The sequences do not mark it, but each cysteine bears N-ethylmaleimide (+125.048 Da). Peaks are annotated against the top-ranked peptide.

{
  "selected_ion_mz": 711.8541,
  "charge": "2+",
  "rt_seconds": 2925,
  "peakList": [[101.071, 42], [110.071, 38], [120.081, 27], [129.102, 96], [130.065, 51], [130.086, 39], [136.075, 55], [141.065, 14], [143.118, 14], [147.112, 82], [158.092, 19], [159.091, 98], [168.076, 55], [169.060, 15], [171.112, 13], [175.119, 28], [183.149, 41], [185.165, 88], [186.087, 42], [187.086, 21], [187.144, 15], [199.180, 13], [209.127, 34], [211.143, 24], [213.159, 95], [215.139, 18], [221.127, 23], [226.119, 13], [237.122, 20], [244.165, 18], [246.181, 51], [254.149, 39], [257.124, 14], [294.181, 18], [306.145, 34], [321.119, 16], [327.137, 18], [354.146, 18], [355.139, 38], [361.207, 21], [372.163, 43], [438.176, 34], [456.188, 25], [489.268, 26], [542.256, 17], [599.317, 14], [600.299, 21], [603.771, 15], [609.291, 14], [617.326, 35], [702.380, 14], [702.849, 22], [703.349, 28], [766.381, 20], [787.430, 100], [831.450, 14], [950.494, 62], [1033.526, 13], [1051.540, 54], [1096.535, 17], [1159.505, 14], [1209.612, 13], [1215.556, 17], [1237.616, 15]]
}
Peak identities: 147.112 (y1); 246.181 (y2); 361.207 (y3); 489.268 (y4); 617.326 (y5); 787.430 (y7); 950.494 (y8); 1051.540 (y9); 1237.616 (y10); 186.087 (b2); 372.163 (b3); 129.102 (y1-H2O); 130.086 (y1-NH3); 599.317 (y5-H2O); 600.299 (y5-NH3); 1033.526 (y9-H2O); 168.076 (b2-H2O); 169.060 (b2-NH3); 355.139 (b3-NH3); 456.188 (b4-NH3); 1159.505 (b10-H2O); 101.071 (a1); 158.092 (a2); 702.849 (precursor-H2O²⁺); 143.118 (internal GI-CO); 171.112 (internal GI); 257.124 (internal QQ); 136.075 (imm(Y)); 159.091 (imm(W)); 703.349 (precursor-H2O²⁺ iso1)
Putative peptide: QGWTYGIQQDVK (99%)
Molecular formula: C64H95N17O20
Bonds covered: 9 of 11
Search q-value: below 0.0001
Source protein: Ryanodine receptor 2 (Ryr2, B0LPN4)
Location: 1007-1018
Organism: Rattus norvegicus
Stretches of unproven order: Q1-G2, G6-I7

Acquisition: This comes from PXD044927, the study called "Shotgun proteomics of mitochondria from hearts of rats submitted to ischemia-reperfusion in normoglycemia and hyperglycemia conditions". Sample species: Rattus norvegicus. The sample: material: cardiac mitochondria; treatment: ex vivo ischemia-reperfusion; medium: hyperglycemic Krebs-Henseleit buffer. The protease here was trypsin. What were the spectra measured on? Q Exactive HF.